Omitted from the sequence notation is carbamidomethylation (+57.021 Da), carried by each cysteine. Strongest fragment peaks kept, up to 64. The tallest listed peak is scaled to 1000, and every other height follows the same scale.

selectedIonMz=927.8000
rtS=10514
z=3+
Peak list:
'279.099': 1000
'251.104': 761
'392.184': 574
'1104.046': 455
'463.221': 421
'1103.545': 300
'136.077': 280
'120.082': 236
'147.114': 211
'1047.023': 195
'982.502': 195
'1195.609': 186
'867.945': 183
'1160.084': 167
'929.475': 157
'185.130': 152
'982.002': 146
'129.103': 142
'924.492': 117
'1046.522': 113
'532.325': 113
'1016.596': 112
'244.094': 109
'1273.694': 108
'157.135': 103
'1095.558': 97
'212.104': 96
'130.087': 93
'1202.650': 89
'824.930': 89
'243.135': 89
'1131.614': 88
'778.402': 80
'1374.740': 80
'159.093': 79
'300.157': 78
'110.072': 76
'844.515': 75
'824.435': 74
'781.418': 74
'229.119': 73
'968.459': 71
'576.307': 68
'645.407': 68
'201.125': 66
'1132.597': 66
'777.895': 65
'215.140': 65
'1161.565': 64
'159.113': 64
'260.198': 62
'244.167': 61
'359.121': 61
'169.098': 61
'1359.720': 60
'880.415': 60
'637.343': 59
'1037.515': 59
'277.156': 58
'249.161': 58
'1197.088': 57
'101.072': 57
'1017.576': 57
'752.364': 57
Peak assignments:
mz,ion
147.11,y1
532.33,y4
645.41,y5
844.52,y7
1016.60,y9
1131.61,y10
1202.65,y11
1273.69,y12
637.34,y12 2+
1374.74,y13
824.44,y15 2+
867.95,y16 2+
924.49,y17 2+
982.00,y18 2+
1046.52,y19 2+
1103.55,y20 2+
1160.08,y21 2+
1195.61,y22 2+
279.10,b2
392.18,b3
463.22,b4
576.31,b5
129.10,y1-H2O
130.09,y1-NH3
1037.52,y19-H2O 2+
251.10,a2
157.14,internal IA-CO
185.13,internal IA
201.13,internal LS
215.14,internal IT
229.12,internal DL
244.09,internal NE
249.16,internal YI-CO
277.16,internal YI
359.12,internal NED
101.07,imm Q
136.08,imm Y
159.09,imm W
824.93,y15 2+ isotope
982.50,y18 2+ isotope
1047.02,y19 2+ isotope
1104.05,y20 2+ isotope
Assignment: DYIALNEDLSSWTAADTAAQITQRK [high, 99%]
PTMs: none
Elemental formula: C120H189N33O43
Calculated mass: 2780.3617 Da
Mass error: +5.9 ppm
Matched intensity: 81%
Bond coverage: 18 of 24
Stretches of unproven order: D1-Y2, S11-W12, T17-A18, A19-Q20, T22-R24

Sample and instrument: Biological source: Homo sapiens. The sample: method: Q Exactive, LC-MS/MS. Fragmentation was done with HCD.